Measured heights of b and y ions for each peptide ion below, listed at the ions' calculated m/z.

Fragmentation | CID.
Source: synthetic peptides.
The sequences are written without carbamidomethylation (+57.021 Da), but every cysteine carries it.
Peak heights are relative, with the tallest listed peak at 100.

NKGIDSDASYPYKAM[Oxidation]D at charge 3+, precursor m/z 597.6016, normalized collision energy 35
352.117 2 y(3)
370.668 48 y(6)²⁺
401.190 3 b(8)²⁺
413.251 3 b(4)
444.707 4 b(9)²⁺
452.199 12 y(7)²⁺
480.212 3 y(4)
495.715 2 y(8)²⁺
526.238 26 b(10)²⁺
528.278 3 b(5)
531.234 8 y(9)²⁺
574.765 7 b(11)²⁺
588.747 12 y(10)²⁺
643.276 7 y(5)
656.296 1 b(12)²⁺
689.777 10 y(12)²⁺
720.344 4 b(13)²⁺
730.337 3 b(7)
740.328 100 y(6)
746.319 1 y(13)²⁺
755.862 9 b(14)²⁺
774.830 2 y(14)²⁺
801.374 5 b(8)
829.380 37 b(15)²⁺
838.877 1 y(15)²⁺
888.406 12 b(9)
903.392 5 y(7)
990.424 1 y(8)
1051.469 15 b(10)

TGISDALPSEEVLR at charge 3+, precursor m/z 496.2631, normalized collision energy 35
159.076 12 b(2)
175.119 6 y(1)
272.160 72 b(3)
288.203 6 y(2)
359.193 22 b(4)
366.698 9 y(6)²⁺
387.271 56 y(3)
415.224 59 y(7)²⁺
471.766 9 y(8)²⁺
474.219 28 b(5)
516.314 16 y(4)
545.257 91 b(6)
564.798 9 y(10)²⁺
608.314 75 y(11)²⁺
645.357 16 y(5)
658.341 100 b(7)
664.856 31 y(12)²⁺
693.367 6 y(13)²⁺
732.389 6 y(6)
829.441 28 y(7)

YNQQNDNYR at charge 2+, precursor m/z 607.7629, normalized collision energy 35
175.119 5 y(1)
278.114 38 b(2)
338.182 41 y(2)
341.151 1 y(5)²⁺
405.180 1 y(6)²⁺
406.172 23 b(3)
452.225 53 y(3)
469.210 86 y(7)²⁺
526.231 41 y(8)²⁺
534.231 33 b(4)
567.252 38 y(4)
648.274 10 b(5)
681.295 100 y(5)
763.301 18 b(6)
809.354 96 y(6)
877.344 7 b(7)
937.412 78 y(7)
1040.407 7 b(8)
1051.455 3 y(8)

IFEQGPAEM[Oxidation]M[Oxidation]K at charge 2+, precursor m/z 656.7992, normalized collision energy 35
261.160 28 b(2)
294.148 5 y(2)
369.662 6 y(6)²⁺
390.202 18 b(3)
398.172 9 y(7)²⁺
441.184 33 y(3)
462.202 9 y(8)²⁺
518.261 44 b(4)
526.723 29 y(9)²⁺
570.226 25 y(4)
575.282 21 b(5)
600.257 35 y(10)²⁺
641.263 5 y(5)
738.316 61 y(6)
743.372 8 b(7)
795.338 100 y(7)
872.415 12 b(8)
923.396 27 y(8)
1019.450 4 b(9)
1052.439 33 y(9)
1166.486 4 b(10)
1199.507 1 y(10)

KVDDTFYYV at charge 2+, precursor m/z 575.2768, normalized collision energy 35
281.150 44 y(2)
343.198 2 b(3)
435.206 4 b(7)²⁺
444.213 12 y(3)
458.225 7 b(4)
516.737 87 b(8)²⁺
559.272 6 b(5)
591.281 4 y(4)
692.329 1 y(5)
706.341 18 b(6)
807.356 1 y(6)
869.404 100 b(7)
922.383 1 y(7)
1032.467 60 b(8)

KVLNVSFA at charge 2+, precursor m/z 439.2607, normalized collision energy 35
228.171 7 b(2)
237.123 56 y(2)
321.203 3 b(6)²⁺
324.155 64 y(3)
341.255 36 b(3)
394.737 22 b(7)²⁺
423.224 36 y(4)
455.298 24 b(4)
537.267 38 y(5)
554.366 100 b(5)
641.398 82 b(6)
650.351 12 y(6)
788.466 81 b(7)